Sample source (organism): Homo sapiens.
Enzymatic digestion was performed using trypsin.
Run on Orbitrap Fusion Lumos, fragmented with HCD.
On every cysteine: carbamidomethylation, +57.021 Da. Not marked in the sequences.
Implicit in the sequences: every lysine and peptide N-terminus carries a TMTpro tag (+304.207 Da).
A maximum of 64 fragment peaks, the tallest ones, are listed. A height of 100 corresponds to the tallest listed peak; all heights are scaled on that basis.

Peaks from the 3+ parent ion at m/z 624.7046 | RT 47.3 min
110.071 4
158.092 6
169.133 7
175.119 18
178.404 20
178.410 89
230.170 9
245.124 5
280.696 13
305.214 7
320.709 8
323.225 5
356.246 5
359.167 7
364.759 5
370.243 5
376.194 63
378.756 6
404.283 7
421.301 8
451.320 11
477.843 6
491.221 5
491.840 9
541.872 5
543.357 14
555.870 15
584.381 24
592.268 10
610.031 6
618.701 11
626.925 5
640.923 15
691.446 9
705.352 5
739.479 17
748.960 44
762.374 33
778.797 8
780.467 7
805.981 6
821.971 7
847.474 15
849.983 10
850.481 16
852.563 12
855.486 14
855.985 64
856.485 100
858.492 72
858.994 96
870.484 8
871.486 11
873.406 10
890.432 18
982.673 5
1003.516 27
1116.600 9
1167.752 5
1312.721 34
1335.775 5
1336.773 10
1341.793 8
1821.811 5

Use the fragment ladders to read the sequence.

With m/z 624.7046 and charge 3+, the precursor has a neutral mass of 1871.092 Da.

y series, read from the C-terminus, starting from water plus a proton (19.018):
y1 175.119: +156.101 = R
y3 376.194: +201.075 = a gap (could be N + S, in either order)
y4 491.221: +115.027 = D
y5 592.268: +101.047 = T
y6 705.352: +113.084 = L/I
y7 762.374: +57.022 = G
y8 890.432: +128.058 = Q
y9 1003.516: +113.084 = L/I
y10 1116.600: +113.084 = L/I
y12 1312.721: +196.121 = a gap (could be P + V, in either order)
Between the last y ion and the whole peptide (MH+): 559.38 = a gap (could be R + V, after taking off the terminal +304.21, in either order)

Start at 1.007 (a proton) and follow the b series from the N-terminus:
b1 404.283: +403.276 = V with the terminal +304.21
b 982.673: +578.390 = an open gap
b 1167.752: +185.079 = a gap (could be A + N, or G + Q, in either order)

Between the cleavages of b 404.283 and y 1312.721, by the precursor mass: 156.10 = R

Together the steps give VR[gap 196.121]LLQGLTD[gap 201.075]R, with each open stretch written as its mass. Any L could be I.

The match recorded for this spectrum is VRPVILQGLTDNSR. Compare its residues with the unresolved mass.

PV accounts for the 196.121 gap (calc. 196.121).
NS accounts for the 201.075 gap (calc. 201.075).
The whole peptide comes to 1871.091 Da, against 1871.092 measured.

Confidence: secure
Marked peaks: 158.092 y1-NH3; 175.119 y1; 245.124 y2-NH3; 280.696 b2^2+; 305.214 tag ion; 320.709 b3-NH3^2+; 359.167 y3-NH3; 370.243 b4-NH3^2+; 376.194 y3; 378.756 b4^2+; 404.283 b1; 491.221 y4; 491.840 b6^2+; 543.357 b2-NH3; 555.870 b7^2+; 584.381 b8^2+; 592.268 y5; 618.701 parent-H2O^3+; 640.923 b9^2+; 691.446 b10^2+; 705.352 y6; 739.479 b4-NH3; 748.960 b11^2+; 762.374 y7; 805.981 b12^2+; 852.563 b5-NH3; 873.406 y8-NH3; 890.432 y8; 982.673 b6; 1003.516 y9; 1116.600 y10; 1167.752 b8; 1312.721 y12